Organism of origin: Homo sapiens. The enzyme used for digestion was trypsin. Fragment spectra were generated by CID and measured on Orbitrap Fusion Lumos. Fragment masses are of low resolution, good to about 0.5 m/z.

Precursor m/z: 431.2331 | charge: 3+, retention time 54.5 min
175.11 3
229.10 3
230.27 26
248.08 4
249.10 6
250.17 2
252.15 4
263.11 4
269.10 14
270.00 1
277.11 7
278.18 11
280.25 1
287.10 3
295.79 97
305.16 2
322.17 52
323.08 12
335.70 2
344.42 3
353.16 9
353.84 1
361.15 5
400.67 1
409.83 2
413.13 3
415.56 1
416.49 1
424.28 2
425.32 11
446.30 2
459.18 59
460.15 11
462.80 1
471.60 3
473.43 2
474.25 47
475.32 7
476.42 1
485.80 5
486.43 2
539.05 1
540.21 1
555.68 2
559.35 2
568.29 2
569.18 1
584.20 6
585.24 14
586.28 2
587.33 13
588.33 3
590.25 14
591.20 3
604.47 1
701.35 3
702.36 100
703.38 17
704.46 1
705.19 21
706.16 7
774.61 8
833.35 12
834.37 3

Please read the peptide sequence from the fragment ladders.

Precursor at m/z 431.2331 and 3+, hence neutral mass 1290.677 Da.

y ladder, read from the C-terminal end, beginning with water plus a proton (19.018):
y1 175.11: +156.09 = R
y2 322.17: +147.06 = F
y3 459.18: +137.01 = H
y4 590.25: +131.07 = M
y5 705.19: +114.94 = D
From the last y ion up to MH+: 586.49 = perhaps K(+229.16), after taking off the terminal +229.16

b series, reading in from the N-terminus, initial value a proton (1.007):
b1 361.15: +360.14 = M with the terminal +229.16
b2 474.25: +113.10 = L/I
b3 587.33: +113.08 = L/I
b4 702.36: +115.03 = D
b5 833.35: +130.99 = M
Difference between MH+ less water and the last b ion: 440.32 = an unresolved gap

Assigned peptide [TMT6plex]-MLIDMHFR, theoretical mass 1290.678 Da. Telling L from I takes more than these masses.

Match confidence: 99%
Fragment annotation:
y1 +R 175.11
y2 +F 322.17
y3 +H 459.18
y3++ 230.27
y4 +M 590.25
y4++ 295.79
y5 +D 705.19
y5++ 353.16
y6++ +I 409.83
b1 +[TMT6plex]-M 361.15
b2 +L 474.25
b3 +I 587.33
b4 +D 702.36
b5 +M 833.35
b6++ +H 485.80
prec-H2O+++ 425.32
y3 M+1 460.15
b2 M+1 475.32
b3 M+1 588.33
y4 M+1 591.20
b4 M+1 703.38
y5 M+1 706.16
b5 M+1 834.37